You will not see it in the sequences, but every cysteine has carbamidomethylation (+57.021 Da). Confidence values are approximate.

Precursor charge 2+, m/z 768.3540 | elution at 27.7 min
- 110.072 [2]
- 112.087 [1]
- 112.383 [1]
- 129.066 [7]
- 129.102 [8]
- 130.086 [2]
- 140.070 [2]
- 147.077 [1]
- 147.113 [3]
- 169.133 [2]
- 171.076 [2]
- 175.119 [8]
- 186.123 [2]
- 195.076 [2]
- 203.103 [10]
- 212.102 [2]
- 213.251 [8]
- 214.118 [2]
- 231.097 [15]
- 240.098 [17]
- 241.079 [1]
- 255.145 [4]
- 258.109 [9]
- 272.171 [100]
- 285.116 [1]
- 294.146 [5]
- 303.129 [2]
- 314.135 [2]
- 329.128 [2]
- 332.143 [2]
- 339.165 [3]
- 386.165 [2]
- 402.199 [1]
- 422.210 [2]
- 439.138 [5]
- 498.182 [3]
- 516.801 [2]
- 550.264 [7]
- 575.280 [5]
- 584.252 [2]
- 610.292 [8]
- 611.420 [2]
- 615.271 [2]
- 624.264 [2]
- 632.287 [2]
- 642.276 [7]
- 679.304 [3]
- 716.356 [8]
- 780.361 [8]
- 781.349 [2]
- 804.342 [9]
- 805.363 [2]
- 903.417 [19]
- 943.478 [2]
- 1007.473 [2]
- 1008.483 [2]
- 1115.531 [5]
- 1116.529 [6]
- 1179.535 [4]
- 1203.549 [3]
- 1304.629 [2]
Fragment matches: b2-H2O (240.098); b2 (258.109); y6-CH4SO (716.356); y6 (780.361); y1-H2O (129.102); y4 (550.264); y10-CH4SO iso1 (1116.529); y2 (294.146); y10-CH4SO (1115.531); y10 (1179.535); y1 (147.113); y5 (679.304); b3-H2O (339.165); y1-NH3 (130.086); y3 (422.210); y8-CH4SO (943.478); y8 iso1 (1008.483); y8 (1007.473); b2-NH3 (241.079)
Peptide candidates:
- EQVGDNITEQQM[+15.9949]K (99%)
Formula: C61H102N18O26S | Theoretical neutral mass: 1534.6933 Da | Bond coverage: 9 of 12 | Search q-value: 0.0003 | Precursor neutral mass: 1534.693 Da

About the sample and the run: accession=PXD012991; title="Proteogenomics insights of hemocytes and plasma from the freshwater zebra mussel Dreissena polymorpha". The sample was sourced from Dreissena polymorpha. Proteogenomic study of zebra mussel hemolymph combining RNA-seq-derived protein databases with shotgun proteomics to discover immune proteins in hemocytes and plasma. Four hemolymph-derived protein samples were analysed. Proteins run briefly into SDS-PAGE, excised as a single band, trypsin digested; peptides analysed by LC-MS/MS on a Q Exactive HF. Proteins were digested with trypsin.